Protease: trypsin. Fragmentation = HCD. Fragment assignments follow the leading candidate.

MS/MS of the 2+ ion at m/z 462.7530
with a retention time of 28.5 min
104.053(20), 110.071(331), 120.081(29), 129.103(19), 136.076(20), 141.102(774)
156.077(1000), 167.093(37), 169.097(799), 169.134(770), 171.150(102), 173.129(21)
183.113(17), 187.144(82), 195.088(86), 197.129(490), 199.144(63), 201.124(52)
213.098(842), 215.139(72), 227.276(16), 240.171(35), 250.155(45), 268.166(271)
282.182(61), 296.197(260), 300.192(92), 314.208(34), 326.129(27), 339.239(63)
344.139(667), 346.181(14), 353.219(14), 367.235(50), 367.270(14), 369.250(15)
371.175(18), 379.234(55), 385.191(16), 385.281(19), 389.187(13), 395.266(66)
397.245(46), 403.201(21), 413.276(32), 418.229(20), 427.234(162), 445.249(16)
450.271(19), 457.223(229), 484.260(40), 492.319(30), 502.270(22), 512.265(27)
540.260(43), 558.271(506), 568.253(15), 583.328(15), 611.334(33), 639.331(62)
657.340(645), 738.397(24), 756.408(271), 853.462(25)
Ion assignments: y_1 +H 156.077, y_2 +G 213.098, y_3 +M 344.139, y_4 +I 457.223, y_5 +T 558.271, y_6 +V 657.340, y_7 +V 756.408, y_8 +P 853.462, y_8²⁺ 427.234, b_2 +AP 169.097, b_3 +V 268.166, b_4 +V 367.235, y_2-H2O 195.088, y_3-H2O 326.129, y_5-H2O 540.260, y_6-H2O 639.331, y_7-H2O 738.397, y_8-H2O²⁺ 418.229, b_3-H2O 250.155, b_5-H2O 450.271, a_2 141.102, a_3 240.171, a_4 339.239, internal PV-CO 169.134, internal VV-CO 171.150, internal VT-CO 173.129, internal VT-H2O 183.113, internal TI-CO 187.144, internal PV 197.129, internal VV 199.144, internal VT 201.124, internal TI 215.139, internal VVT-H2O 282.182, internal PVV 296.197, internal VVT 300.192, internal VTI 314.208, internal TIM 346.181, internal PVVT 397.245, internal TIMG 403.201, internal VVTI 413.276, internal VTIM 445.249, imm(M) 104.053, imm(H) 110.071
Matches:
- APVVTIMGH (secure)
PTMs: none
Monoisotopic mass: 923.4899 Da
Error: +1.7 ppm
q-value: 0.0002
Measured neutral mass: 923.491 Da
Specificity: one end was not made by the enzyme